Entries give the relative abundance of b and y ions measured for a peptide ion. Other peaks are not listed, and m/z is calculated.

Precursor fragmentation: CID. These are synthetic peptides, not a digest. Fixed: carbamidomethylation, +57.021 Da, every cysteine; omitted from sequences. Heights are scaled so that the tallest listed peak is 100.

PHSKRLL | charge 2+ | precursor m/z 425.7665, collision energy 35
-----
235.12|81.6 <b2>
322.15|2.0 <b3>
360.22|16.3 <b6²⁺>
377.24|85.7 <y6²⁺>
401.29|4.1 <y3>
529.38|10.2 <y4>
616.41|100.0 <y5>
753.47|4.1 <y6>
-----

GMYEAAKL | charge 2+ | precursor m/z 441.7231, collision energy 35
-----
132.10|14.0 <y1>
189.07|24.0 <b2>
260.20|23.0 <y2>
331.23|13.0 <y3>
347.69|60.0 <y6²⁺>
352.13|15.0 <b3>
376.18|42.0 <b7²⁺>
402.27|24.0 <y4>
413.21|7.0 <y7²⁺>
481.18|14.0 <b4>
531.31|33.0 <y5>
552.21|11.0 <b5>
623.25|47.0 <b6>
694.38|100.0 <y6>
751.34|80.0 <b7>
-----

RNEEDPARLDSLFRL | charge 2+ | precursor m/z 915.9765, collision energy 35
-----
400.19|4.0 <b3>
406.68|2.0 <b7²⁺>
435.27|1.0 <y3>
484.73|2.0 <b8²⁺>
510.30|2.0 <y8²⁺>
529.24|13.0 <b4>
541.27|2.0 <b9²⁺>
545.82|3.0 <y9²⁺>
594.35|8.0 <y10²⁺>
598.79|5.0 <b10²⁺>
635.39|32.0 <y5>
642.30|3.0 <b11²⁺>
644.26|100.0 <b5>
698.84|2.0 <b12²⁺>
750.41|4.0 <y6>
772.38|3.0 <b13²⁺>
780.90|4.0 <y13²⁺>
812.35|2.0 <b7>
837.93|9.0 <y14²⁺>
850.43|53.0 <b14²⁺>
863.50|4.0 <y7>
968.45|1.0 <b8>
1081.54|1.0 <b9>
1187.69|76.0 <y10>
1196.57|20.0 <b10>
1302.72|11.0 <y11>
1431.76|2.0 <y12>
1543.75|2.0 <b13>
1560.80|2.0 <y13>
-----